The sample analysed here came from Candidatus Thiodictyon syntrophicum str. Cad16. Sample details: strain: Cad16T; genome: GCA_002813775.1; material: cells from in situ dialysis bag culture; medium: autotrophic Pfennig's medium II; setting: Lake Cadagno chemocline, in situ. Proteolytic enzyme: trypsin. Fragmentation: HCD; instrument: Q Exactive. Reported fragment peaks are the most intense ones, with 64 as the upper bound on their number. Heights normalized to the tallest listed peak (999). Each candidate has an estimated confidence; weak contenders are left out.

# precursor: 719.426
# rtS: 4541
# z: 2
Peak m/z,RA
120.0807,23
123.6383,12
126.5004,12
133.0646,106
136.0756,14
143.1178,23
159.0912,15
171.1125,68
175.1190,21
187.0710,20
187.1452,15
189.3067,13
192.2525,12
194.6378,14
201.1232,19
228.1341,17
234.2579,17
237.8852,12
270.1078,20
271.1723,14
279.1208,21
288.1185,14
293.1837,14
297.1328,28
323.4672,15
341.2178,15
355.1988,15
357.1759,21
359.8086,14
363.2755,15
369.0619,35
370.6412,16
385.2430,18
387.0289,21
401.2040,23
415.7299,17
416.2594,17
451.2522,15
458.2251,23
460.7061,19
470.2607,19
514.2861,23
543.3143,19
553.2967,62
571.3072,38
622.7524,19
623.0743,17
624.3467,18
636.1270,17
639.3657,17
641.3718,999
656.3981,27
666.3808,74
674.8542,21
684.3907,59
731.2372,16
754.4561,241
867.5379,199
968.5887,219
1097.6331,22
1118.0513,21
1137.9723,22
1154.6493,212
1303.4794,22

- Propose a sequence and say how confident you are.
  LGIGETLIPQGALR - 0.99

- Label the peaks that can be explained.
  175.12 → y1
416.26 → y4
641.37 → y6
754.46 → y7
867.54 → y8
968.59 → y9
1097.63 → y10
1154.65 → y11
171.11 → b2
341.22 → b4
470.26 → b5
571.31 → b6
684.39 → b7
624.35 → y6-NH3
553.30 → b6-H2O
666.38 → b7-H2O
143.12 → a2
543.31 → a6
656.40 → a7
187.07 → int(GE)
228.13 → int(GIG)
270.11 → int(GET-H2O)
288.12 → int(GET)
357.18 → int(GIGE)
401.20 → int(IGET)

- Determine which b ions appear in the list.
  b2, b4, b5, b6 and b7.

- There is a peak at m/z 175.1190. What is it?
  It is y1 at m/z 175.1190: the last residue (R), charge 1+.

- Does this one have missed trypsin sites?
  There are none.

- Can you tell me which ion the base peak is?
  m/z 641.3718: y6, the last 6 residues (PQGALR), charge 1+.